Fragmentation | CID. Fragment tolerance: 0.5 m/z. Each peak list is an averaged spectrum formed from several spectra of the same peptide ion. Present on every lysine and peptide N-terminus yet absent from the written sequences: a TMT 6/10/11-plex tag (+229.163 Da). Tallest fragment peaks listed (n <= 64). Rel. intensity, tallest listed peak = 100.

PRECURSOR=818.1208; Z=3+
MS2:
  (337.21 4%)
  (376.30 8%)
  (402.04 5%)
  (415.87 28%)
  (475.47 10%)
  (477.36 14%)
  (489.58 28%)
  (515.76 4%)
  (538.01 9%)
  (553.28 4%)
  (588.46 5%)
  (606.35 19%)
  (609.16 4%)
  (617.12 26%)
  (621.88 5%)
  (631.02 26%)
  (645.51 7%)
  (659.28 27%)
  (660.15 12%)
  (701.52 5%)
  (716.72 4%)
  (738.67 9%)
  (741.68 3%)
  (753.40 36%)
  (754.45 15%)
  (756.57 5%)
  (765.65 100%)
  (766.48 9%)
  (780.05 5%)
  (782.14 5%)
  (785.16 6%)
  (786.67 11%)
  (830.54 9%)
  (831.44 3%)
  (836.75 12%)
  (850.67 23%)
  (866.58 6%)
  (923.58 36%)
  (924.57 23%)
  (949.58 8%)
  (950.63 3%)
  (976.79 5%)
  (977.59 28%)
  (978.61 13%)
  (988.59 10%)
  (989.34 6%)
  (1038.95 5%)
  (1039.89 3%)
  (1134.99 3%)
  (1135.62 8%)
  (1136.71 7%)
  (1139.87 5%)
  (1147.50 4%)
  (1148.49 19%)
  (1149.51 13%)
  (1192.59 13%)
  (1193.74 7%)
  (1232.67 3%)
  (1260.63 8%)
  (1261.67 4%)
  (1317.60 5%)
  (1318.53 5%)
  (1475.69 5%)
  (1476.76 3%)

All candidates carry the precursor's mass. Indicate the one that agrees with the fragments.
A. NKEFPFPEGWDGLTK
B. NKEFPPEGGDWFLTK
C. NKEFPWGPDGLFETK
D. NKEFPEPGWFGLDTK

Candidate C: NKEFPWGPDGLFETK.

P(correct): 0.99
Fragment matches:
| m/z | ion |
|---|---|
| 376.30 | y1 |
| 415.87 | b3++ |
| 477.36 | y2 |
| 489.58 | b4++ |
| 538.01 | b5++ |
| 606.35 | y3 |
| 631.02 | b6++ |
| 659.28 | b7++ |
| 701.52 | b2 |
| 738.67 | y11++ |
| 753.40 | y4 |
| 754.45 | y4 M+1 |
| 756.57 | b9-H2O++ |
| 765.65 | b9++ |
| 830.54 | b3 |
| 831.44 | b3 M+1 |
| 850.67 | b11++ |
| 866.58 | y5 |
| 923.58 | y6 |
| 924.57 | y6 M+1 |
| 949.58 | a4 |
| 977.59 | b4 |
| 978.61 | b4 M+1 |
| 988.59 | b13++ |
| 1038.95 | b14++ |
| 1135.62 | y8 |
| 1136.71 | y8 M+1 |
| 1192.59 | y9 |
| 1193.74 | y9 M+1 |
| 1232.67 | a6 |
| 1260.63 | b6 |
| 1261.67 | b6 M+1 |
| 1317.60 | b7 |
| 1318.53 | b7 M+1 |
| 1475.69 | y11 |
| 1476.76 | y11 M+1 |